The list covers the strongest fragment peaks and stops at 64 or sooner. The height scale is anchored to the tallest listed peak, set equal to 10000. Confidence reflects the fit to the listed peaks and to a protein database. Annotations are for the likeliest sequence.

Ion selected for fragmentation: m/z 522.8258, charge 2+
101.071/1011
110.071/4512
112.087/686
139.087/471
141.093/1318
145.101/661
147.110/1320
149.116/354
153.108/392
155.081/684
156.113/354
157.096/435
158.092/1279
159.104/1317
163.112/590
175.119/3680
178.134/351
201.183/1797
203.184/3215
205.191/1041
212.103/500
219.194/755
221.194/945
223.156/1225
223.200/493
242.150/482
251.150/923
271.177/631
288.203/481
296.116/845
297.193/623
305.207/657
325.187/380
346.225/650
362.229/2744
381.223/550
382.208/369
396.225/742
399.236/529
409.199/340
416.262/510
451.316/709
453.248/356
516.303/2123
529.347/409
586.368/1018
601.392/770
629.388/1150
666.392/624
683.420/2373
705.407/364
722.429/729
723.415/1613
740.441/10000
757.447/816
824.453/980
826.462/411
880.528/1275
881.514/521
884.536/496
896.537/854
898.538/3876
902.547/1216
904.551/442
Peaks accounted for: 175.119 (y1 +R); 288.203 (y2 +L); 416.262 (y3 +Q); 529.347 (y4 +L); 586.368 (y5 +G); 683.420 (y6 +P); 516.303 (b3 +(+304.21)-GPG); 629.388 (b4 +L); 757.447 (b5 +Q); 158.092 (y1-NH3); 271.177 (y2-NH3); 399.236 (y3-NH3); 666.392 (y6-NH3); 396.225 (int. PGLQ); 101.071 (immonium Q); 112.087 (immonium R-NH3)
Peptide call: (+304.21)-GPGLQLR - secure
Modifications: an iTRAQ 8-plex tag on the N-terminus; Molecular formula: C39[13C]7H81N14[15N]O12; Error: -2.3 ppm; Explained intensity: 24%; Backbone bonds with an ion: 6 of 6; Precursor neutral mass: 1043.637 Da; Residues whose order the peaks leave open: none

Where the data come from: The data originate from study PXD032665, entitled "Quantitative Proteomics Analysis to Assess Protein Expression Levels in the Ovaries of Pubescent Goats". Material from Capra hircus was analysed. Conditions of this sample: strain: Anhui white goat; material: ovary; itraq mix: prepubertal and pubertal ovaries. Proteins were cut into peptides with trypsin. Acquisition was done on Q Exactive HF.